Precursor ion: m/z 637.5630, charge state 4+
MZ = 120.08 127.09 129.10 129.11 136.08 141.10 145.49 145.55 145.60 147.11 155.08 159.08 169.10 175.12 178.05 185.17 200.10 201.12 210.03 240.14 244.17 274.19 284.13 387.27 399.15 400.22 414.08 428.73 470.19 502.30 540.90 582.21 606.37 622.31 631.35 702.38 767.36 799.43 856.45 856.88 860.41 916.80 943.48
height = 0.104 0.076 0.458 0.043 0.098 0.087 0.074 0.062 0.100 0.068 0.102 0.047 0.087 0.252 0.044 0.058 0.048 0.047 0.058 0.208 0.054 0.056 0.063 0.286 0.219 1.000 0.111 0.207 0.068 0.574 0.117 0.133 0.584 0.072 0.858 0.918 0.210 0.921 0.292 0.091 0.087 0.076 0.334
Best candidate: EKEGM[+15.9949]LM[+15.9949]GVKPGEDASGPAEDLVR
Estimated confidence: 90%
Lower-ranked matches: none
Mass error: +9.3 ppm
Cleavages seen: 10 of 23
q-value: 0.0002
Protein's organism: Homo sapiens
Neutral mass: 2546.223 Da
Order taken from the database: E1-D14
Matched peaks:
y1+	175.12
y2+	274.19
y3+	387.27
y4+	502.30
y5+	631.35
y6+	702.38
y7+	799.43
y7++	400.22
y8+	856.45
y8++	428.73
y9+	943.48
b14++	767.36
b2-H2O+	240.14
PG-CO internal	127.09
PA-CO internal	141.10
PG internal	155.08
AS internal	159.08
PA internal	169.10
PGE internal	284.13
PGED internal	399.15

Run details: The material is from Homo sapiens. Sample conditions: strain: HEK293T; material: cell lysate immunoprecipitate; genotype: transient overexpression of 3xFLAG-RAB11B; treatment: pull-down bait: FLAG-RAB11B; extract: anti-FLAG M2 immunoprecipitate, SDS-PAGE in-gel trypsin digest. Protease used: trypsin. Fragmentation by HCD; spectra measured on Q Exactive HF.